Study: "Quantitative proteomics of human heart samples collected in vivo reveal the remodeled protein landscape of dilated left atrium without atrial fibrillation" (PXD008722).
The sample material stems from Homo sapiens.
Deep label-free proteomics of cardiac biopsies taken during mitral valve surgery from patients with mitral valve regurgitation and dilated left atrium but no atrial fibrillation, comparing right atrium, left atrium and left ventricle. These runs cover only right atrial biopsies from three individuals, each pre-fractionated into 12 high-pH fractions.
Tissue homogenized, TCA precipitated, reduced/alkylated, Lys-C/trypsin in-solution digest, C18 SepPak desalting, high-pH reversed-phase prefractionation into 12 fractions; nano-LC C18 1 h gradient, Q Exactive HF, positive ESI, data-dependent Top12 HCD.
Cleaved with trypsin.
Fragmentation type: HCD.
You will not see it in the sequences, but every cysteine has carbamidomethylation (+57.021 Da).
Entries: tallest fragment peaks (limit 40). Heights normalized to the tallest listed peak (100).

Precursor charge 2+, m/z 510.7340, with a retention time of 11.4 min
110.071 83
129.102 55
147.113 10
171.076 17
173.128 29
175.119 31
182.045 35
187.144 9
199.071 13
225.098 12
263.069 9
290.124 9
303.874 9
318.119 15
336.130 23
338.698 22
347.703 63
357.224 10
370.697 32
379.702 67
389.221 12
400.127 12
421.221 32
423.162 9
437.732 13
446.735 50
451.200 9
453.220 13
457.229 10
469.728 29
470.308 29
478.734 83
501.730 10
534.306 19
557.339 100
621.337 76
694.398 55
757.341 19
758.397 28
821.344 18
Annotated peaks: 110.071 imm(H), 175.119 y1, 199.071 b2-CH4SO, 263.069 b2, 336.130 b3-CH4SO, 347.703 y6-CH4SO^2, 357.224 y3-CH4SO, 370.697 y6-H2O^2, 379.702 y6^2, 400.127 b3, 421.221 y3, 423.162 b4-CH4SO, 453.220 y7^2, 470.308 y4-CH4SO, 478.734 precursor-CH4SO^2, 501.730 precursor-H2O^2, 534.306 y4, 557.339 y5-CH4SO, 621.337 y5, 694.398 y6-CH4SO, 758.397 y6
First choice: DM(ox)HSLVM(ox)R
ID confidence: confident
Lower-ranked matches: none
Mods: oxidation on M2 and oxidation on M7 | Chemical formula: C40H69N13O14S2 | Theoretical neutral mass: 1019.4528 Da | Precursor mass error: +0.6 ppm | Explained intensity: 67% | Backbone bonds with an ion: 6 of 7 | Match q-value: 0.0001 | From protein: SPRY domain-containing protein 7 (SPRYD7, Q5W111) | Species: Homo sapiens